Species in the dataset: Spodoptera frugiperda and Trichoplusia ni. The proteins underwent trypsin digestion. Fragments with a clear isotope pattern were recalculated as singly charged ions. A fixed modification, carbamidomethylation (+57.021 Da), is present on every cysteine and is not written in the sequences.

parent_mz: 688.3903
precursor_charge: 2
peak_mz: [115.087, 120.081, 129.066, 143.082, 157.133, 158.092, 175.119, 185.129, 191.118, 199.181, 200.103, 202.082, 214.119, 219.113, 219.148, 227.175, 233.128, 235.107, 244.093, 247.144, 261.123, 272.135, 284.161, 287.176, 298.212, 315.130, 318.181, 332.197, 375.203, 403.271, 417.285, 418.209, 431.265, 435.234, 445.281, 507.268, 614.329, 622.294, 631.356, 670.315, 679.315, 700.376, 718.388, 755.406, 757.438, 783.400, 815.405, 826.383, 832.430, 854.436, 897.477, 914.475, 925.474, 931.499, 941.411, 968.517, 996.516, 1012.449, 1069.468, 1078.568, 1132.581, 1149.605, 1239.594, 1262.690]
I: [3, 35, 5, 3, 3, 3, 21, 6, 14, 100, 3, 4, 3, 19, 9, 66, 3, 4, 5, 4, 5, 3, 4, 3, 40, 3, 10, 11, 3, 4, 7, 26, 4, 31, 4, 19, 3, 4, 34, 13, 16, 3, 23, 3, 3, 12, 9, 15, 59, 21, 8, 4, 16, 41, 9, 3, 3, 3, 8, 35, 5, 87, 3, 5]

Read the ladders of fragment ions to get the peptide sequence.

The neutral mass of the precursor (m/z 688.3903, 2+) is 1374.766 Da.

Take water plus a proton (19.018) as the start and read the y series from the C-terminus:
y1 175.119: +156.101 = R
y3 435.234: +260.115 = possibly L/I + M(+15.99), or P + Y
y5 631.356: +196.122 = possibly P + V
y6 718.388: +87.032 = S
y7 832.430: +114.042 = N
y8 931.499: +99.069 = V
y9 1078.568: +147.069 = F
y10 1149.605: +71.037 = A
y11 1262.690: +113.085 = L/I
MH+ exceeds the last y ion by 113.08, corresponding to L/I

b series, N-terminal end first, starting from the mass of a proton (1.007):
b2 227.175: +226.168 = maybe L/I + L/I
b3 298.212: +71.037 = A
b4 445.281: +147.069 = F

Putting the steps together: LLAFVNS[gap 196.122][gap 260.115]R. This is not a full sequence. L = Leu or Ile.

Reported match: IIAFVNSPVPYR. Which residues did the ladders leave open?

The gap of 196.122 is PV, calculated 196.121.
The gap of 260.115 is PY, calculated 260.116.
Its calculated mass is 1374.766 Da, and the precursor gives 1374.766.

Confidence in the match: very high, 99%
Ion assignments: y1 +R = 175.119 | y3 +PY = 435.234 | y5 +PV = 631.356 | y6 +S = 718.388 | y7 +N = 832.430 | y8 +V = 931.499 | y9 +F = 1078.568 | y10 +A = 1149.605 | y11 +I = 1262.690 | b2 +II = 227.175 | b3 +A = 298.212 | b4 +F = 445.281 | y1-NH3 = 158.092 | y3-NH3 = 418.209 | y5-NH3 = 614.329 | y6-H2O = 700.376 | y7-NH3 = 815.405 | y8-NH3 = 914.475 | y10-NH3 = 1132.581 | a2 = 199.181 | a4 = 417.285 | int IA-CO = 157.133 | int IA = 185.129 | int AF-CO = 191.118 | int NS = 202.082 | int VN = 214.119 | int AF = 219.113 | int FV-CO = 219.148 | int PY-CO = 233.128 | int FV = 247.144 | int PY = 261.123 | int SPV = 284.161 | int AFV = 318.181 | int IAF = 332.197 | int IAFV = 431.265 | imm F = 120.081